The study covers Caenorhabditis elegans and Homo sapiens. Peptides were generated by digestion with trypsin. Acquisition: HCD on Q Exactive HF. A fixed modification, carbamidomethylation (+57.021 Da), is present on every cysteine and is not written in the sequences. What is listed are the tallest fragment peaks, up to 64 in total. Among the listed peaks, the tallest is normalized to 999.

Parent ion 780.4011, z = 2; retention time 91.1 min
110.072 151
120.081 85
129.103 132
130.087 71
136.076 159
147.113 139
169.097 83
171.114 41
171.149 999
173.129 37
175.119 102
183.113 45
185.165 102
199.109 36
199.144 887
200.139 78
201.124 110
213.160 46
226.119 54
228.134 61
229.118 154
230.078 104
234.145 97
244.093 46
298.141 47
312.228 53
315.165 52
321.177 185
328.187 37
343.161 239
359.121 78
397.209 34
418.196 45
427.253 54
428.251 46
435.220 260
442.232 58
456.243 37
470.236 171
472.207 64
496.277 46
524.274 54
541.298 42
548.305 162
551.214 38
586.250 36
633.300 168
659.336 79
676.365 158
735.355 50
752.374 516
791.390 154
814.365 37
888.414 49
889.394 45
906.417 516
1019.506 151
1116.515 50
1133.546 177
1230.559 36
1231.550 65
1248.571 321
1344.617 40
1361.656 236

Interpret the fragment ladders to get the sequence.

The 2+ precursor at m/z 780.4011 corresponds to a neutral mass of 1558.788 Da.

y series, C-terminal end first, starting from the mass of water plus a proton (19.018):
y1 147.113: +128.095 = K
y2 234.145: +87.032 = S
y3 321.177: +87.032 = S
y4 435.220: +114.043 = N
y5 548.305: +113.085 = L/I
y6 676.365: +128.060 = Q
y7 791.390: +115.025 = D
y8 906.417: +115.027 = D
y9 1019.506: +113.089 = L/I
y10 1133.546: +114.040 = N
y11 1248.571: +115.025 = D
y12 1361.656: +113.085 = L/I
From the last y ion to the whole peptide (MH+): 198.14 = possibly V + V

Stepping through the b ions from the N-terminus, beginning from a proton (1.007):
b2 199.144: +198.137 = possibly V + V
b3 312.228: +113.084 = L/I
b4 427.253: +115.025 = D
b5 541.298: +114.045 = N

These steps get as far as [198.137 Da]LDNLDDQLNSSK, leaving the gaps open. L is written for L/I.

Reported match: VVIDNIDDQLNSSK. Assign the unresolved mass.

198.137 Da is VV, whose residues add up to 198.137.
Calculated mass 1558.784 Da; observed 1558.788 Da.

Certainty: 99%
What each peak is:
147.113  y1
234.145  y2
321.177  y3
435.220  y4
548.305  y5
676.365  y6
791.390  y7
906.417  y8
1019.506  y9
1133.546  y10
1248.571  y11
1361.656  y12
199.144  b2
312.228  b3
427.253  b4
541.298  b5
129.103  y1-H2O
130.087  y1-NH3
418.196  y4-NH3
659.336  y6-NH3
888.414  y8-H2O
889.394  y8-NH3
1116.515  y10-NH3
1230.559  y11-H2O
1231.550  y11-NH3
1344.617  y12-NH3
524.274  b5-NH3
171.149  a2
185.165  internal-VI-CO
200.139  internal-NI-CO
201.124  internal-ID-CO
213.160  internal-VI
228.134  internal-NI
229.118  internal-ID
230.078  internal-DN
244.093  internal-DQ
315.165  internal-LNS
328.187  internal-VID
343.161  internal-IDN
359.121  internal-DDQ
442.232  internal-VIDN
456.243  internal-IDNI
472.207  internal-IDDQ